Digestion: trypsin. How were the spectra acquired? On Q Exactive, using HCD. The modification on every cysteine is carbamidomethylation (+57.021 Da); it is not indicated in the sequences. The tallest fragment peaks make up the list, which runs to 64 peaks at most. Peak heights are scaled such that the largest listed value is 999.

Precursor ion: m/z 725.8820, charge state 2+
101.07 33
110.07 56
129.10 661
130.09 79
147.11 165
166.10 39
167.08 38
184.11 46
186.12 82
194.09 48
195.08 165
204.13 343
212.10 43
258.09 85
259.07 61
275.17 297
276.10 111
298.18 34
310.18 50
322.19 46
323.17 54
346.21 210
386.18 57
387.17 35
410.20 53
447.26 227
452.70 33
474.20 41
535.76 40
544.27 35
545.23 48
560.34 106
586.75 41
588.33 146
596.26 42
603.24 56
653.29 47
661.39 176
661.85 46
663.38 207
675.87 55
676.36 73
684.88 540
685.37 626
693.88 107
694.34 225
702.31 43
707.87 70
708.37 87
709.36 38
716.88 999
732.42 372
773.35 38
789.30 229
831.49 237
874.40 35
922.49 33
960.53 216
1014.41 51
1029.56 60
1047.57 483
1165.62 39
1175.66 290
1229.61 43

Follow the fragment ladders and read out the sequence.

Precursor at m/z 725.8820 and 2+, hence neutral mass 1449.749 Da.

The y-ion series, read from the C-terminus, with a start of 19.018 (water plus a proton):
y1 147.11: +128.09 = K
y2 204.13: +57.02 = G
y3 275.17: +71.04 = A
y4 346.21: +71.04 = A
y5 447.26: +101.05 = T
y6 560.34: +113.08 = L/I
y7 661.39: +101.05 = T
y8 732.42: +71.03 = A
y9 831.49: +99.07 = V
y10 960.53: +129.04 = E
y11 1047.57: +87.04 = S
y12 1175.66: +128.09 = K
Last y -> MH+ (whole peptide): 275.10 = tentatively M(+15.99) + Q, order unknown

Putting the steps together: <275.10>KSEVATLTAAGK. This is not a full sequence. Any L could be I.

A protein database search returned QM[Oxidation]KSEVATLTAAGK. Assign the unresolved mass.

- QM[Oxidation]: calculated 275.094, observed 275.10
Peptide mass: 1449.750 Da (calculated).

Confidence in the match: firm
Peak annotations: 101.07 -> a1; 129.10 -> y1-H2O; 130.09 -> y1-NH3; 147.11 -> y1; 186.12 -> y2-H2O; 204.13 -> y2; 212.10 -> b2-CH4SO; 258.09 -> b2-H2O; 259.07 -> b2-NH3; 275.17 -> y3; 276.10 -> b2; 346.21 -> y4; 386.18 -> b3-H2O; 387.17 -> b3-NH3; 447.26 -> y5; 474.20 -> b4-NH3; 544.27 -> b10-H2O++; 560.34 -> y6; 588.33 -> y12++; 603.24 -> b5-NH3; 661.39 -> y7; 661.85 -> y13++; 693.88 -> parent-CH4SO++; 702.31 -> b6-NH3; 716.88 -> parent-H2O++; 732.42 -> y8; 773.35 -> b7-NH3; 831.49 -> y9; 874.40 -> b8-NH3; 960.53 -> y10; 1029.56 -> y11-H2O; 1047.57 -> y11; 1175.66 -> y12; 1229.61 -> b12-H2O